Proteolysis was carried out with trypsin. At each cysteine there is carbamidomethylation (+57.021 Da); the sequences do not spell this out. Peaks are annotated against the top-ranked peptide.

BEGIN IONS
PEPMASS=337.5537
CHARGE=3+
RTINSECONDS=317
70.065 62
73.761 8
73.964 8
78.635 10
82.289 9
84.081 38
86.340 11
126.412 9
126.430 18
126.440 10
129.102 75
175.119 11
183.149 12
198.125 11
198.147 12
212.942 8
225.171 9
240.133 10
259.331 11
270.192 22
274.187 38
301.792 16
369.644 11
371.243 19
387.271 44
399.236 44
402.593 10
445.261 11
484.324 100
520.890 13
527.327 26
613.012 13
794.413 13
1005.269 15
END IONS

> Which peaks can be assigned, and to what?
| m/z | ion |
|---|---|
| 175.119 | y1+ +R |
| 274.187 | y2+ +V |
| 387.271 | y3+ +L |
| 484.324 | y4+ +P |
| 270.192 | b2+ +RL |
| 399.236 | b3+ +E |
| 527.327 | b4+ +K |
| 371.243 | a3+ |
| 70.065 | immonium P |
| 84.081 | immonium K-NH3 |

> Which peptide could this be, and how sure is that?
RLEKPLVR
Estimated confidence: very high